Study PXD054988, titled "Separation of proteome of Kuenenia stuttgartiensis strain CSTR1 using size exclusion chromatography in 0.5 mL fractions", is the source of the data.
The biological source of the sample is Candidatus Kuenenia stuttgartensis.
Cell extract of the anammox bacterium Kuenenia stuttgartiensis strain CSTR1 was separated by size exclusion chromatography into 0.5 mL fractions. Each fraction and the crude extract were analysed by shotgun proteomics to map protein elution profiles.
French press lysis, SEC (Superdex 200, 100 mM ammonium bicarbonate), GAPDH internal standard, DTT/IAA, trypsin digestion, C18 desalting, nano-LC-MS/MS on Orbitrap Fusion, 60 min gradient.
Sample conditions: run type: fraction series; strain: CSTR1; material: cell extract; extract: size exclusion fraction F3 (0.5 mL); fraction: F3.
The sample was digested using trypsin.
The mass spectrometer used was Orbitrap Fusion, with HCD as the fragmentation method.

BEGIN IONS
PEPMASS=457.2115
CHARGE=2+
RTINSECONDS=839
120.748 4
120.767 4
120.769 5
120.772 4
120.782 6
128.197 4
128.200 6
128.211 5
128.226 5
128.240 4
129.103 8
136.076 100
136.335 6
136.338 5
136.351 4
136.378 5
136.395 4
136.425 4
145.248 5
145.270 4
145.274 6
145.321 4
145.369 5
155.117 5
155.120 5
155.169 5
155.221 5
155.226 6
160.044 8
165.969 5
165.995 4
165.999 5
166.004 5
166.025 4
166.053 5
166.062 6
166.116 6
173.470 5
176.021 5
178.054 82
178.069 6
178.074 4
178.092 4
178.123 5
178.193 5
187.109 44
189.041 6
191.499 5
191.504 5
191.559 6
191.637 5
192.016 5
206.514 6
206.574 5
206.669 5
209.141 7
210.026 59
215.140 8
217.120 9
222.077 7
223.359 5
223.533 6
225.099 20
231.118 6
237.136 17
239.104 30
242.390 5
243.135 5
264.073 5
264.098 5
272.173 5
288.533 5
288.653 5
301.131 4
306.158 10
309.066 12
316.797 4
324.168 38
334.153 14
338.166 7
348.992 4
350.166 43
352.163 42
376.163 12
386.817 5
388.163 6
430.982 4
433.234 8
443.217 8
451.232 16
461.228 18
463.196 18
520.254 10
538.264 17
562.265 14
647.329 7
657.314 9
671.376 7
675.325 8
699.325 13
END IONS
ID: DVHVSHYG - 0.98
Modified residues: none
Calculated monoisotopic mass: 912.4090 Da
Error: -0.6 ppm
Share of listed intensity explained: 49%
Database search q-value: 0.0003
Protein: DNA-directed RNA polymerase subunit beta (rpoB, Q1Q128)
Position in protein: 481-488
Neutral mass: 912.408 Da
Residues whose order the peaks leave open: D1-V2, Y7-G8
Ions assigned: 136.076 Imm-Y, 187.109 a2, 209.141 VH-CO internal, 225.099 SH internal, 237.136 VH internal, 239.104 y2, 301.131 HY internal, 324.168 a3, 334.153 b3-H2O, 338.166 b6^2, 350.166 y6^2, 352.163 b3, 376.163 y3, 388.163 SHY internal, 451.232 b4, 461.228 HVSH internal, 463.196 y4, 520.254 b5-H2O, 538.264 b5, 562.265 y5, 647.329 a6, 657.314 b6-H2O, 675.325 b6, 699.325 y6